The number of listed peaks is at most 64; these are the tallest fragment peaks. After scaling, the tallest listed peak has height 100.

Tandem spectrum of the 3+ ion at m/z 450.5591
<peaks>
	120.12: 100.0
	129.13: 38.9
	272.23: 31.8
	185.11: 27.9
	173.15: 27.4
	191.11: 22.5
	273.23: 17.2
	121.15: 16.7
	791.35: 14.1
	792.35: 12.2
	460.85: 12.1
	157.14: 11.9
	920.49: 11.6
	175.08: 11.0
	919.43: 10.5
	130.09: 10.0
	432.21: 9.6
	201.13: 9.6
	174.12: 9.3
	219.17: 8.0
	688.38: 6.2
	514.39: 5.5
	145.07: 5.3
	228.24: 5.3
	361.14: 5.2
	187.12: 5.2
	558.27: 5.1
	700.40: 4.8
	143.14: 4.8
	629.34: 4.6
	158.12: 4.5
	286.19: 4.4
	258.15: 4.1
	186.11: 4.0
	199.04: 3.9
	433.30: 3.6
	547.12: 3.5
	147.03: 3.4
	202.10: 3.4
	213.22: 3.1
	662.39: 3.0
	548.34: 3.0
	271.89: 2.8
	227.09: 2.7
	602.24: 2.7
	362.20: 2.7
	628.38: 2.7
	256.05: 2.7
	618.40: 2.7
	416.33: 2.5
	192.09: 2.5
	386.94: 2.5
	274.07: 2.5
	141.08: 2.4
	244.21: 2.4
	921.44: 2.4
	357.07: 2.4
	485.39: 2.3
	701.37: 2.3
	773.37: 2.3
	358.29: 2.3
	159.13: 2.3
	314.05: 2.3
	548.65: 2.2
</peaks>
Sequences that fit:
* FALVKEDDAGER (0.99)
Modifications: none
Mass error: -5.0 ppm
Intensity explained: 39%
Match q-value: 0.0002
Taxon: Prymnesium parvum
Precursor neutral mass: 1348.655 Da
Order not fixed by the main ion series: F1-A2, L3-V4, G10-E11
Assignments:
- F immonium, 120.12
- a2, 191.11
- y7, 791.35
- y1-H2O, 157.14
- y1, 175.08
- y8, 919.43
- y4, 432.21
- b2-H2O, 201.13
- b2, 219.17
- b6, 688.38
- y3, 361.14
- y2-H2O, 286.19
- y4 13C, 433.30
- y6, 662.39

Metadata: The material is from Prymnesium parvum. Protease: trypsin. How were the spectra acquired? On Orbitrap Fusion, using HCD. Fragment m/z values are accurate only to about 0.5.